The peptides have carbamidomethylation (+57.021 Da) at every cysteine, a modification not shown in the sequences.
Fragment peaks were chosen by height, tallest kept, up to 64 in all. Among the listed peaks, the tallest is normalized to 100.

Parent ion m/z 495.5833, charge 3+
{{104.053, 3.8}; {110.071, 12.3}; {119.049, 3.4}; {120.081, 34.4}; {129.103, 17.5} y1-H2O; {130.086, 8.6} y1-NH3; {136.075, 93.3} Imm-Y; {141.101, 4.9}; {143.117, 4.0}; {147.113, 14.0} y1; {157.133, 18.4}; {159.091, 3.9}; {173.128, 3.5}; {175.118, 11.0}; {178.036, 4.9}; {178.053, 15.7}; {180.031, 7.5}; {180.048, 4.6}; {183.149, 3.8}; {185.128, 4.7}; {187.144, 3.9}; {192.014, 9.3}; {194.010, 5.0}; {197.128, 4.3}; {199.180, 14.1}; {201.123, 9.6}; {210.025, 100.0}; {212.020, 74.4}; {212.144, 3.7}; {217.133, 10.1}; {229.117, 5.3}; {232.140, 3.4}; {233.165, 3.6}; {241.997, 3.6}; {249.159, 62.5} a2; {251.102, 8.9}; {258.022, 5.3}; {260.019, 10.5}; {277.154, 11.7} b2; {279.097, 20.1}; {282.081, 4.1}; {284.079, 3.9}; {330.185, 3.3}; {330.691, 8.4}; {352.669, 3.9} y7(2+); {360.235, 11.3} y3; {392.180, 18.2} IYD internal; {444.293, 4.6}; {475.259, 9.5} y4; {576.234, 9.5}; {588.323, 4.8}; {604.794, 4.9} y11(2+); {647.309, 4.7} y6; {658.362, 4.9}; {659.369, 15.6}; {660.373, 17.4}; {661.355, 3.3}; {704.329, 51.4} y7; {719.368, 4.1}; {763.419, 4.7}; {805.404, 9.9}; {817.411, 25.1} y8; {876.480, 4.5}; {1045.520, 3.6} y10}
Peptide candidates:
- YIYDILGGDDGRK: near certain
PTMs: none; Molecular formula: C66H101N17O22; Calculated mass: 1483.7307 Da; Matched intensity: 39%; Cleavages seen: 8 of 12; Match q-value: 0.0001; Neutral mass: 1483.728 Da; Stretches of unproven order: Y1-I2, D4-I5, G8-D9, G11-R12

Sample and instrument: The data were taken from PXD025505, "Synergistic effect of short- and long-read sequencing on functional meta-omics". Recorded for this sample: organism: human gut metagenome; material: feces; clinical group: healthy; extract: protein fraction from sequential DNA/RNA/protein extraction, in-gel tryptic digest. The proteins were cleaved with trypsin. Instrument = Q Exactive HF.